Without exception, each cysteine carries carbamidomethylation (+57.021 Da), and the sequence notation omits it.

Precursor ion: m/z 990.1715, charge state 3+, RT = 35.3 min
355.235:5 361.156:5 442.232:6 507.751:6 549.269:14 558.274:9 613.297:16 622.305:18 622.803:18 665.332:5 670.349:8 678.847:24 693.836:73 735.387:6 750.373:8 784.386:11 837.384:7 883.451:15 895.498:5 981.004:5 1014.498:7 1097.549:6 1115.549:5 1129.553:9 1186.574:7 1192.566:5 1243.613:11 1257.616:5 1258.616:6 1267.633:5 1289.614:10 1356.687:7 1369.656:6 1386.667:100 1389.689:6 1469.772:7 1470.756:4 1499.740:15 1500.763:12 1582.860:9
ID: NPKDTEVVMTQLILPPDANNLDAAFGGK (0.90)
Calculated mass: 2967.5012 Da; Explained intensity: 85%; Cleavages seen: 11 of 27; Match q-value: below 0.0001; Observed mass: 2967.493 Da; Order taken from the database: N1-V7, D17-L21, D22-K28
Identified fragments: 355.235 -> internal QLI, 361.156 -> internal MTQ, 442.232 -> b8^2+, 507.751 -> b9^2+, 549.269 -> b10-H2O^2+, 558.274 -> b10^2+, 613.297 -> b11-H2O^2+, 622.305 -> b11^2+, 622.803 -> b11^2+ iso1, 665.332 -> y7, 678.847 -> b12^2+, 693.836 -> y14^2+, 735.387 -> b13^2+, 750.373 -> y15^2+, 784.386 -> b7, 883.451 -> b8, 1014.498 -> b9, 1097.549 -> b10-H2O, 1115.549 -> b10, 1192.566 -> y12, 1243.613 -> b11, 1289.614 -> y13, 1356.687 -> b12, 1369.656 -> y14-NH3, 1386.667 -> y14, 1469.772 -> b13, 1499.740 -> y15, 1582.860 -> b14

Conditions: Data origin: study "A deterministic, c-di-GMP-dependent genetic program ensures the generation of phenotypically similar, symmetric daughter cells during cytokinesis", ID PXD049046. This one is from Myxococcus xanthus. Recorded for this sample: material: cells; treatment: biotin 100 µM and cephalexin 35 µg/ml; time: 4 h; medium: 1% CTT liquid medium; extract: streptavidin enrichment of biotinylated proteins, on-bead tryptic digest. The proteins underwent trypsin digestion. Measured on Orbitrap Exploris 480 (HCD).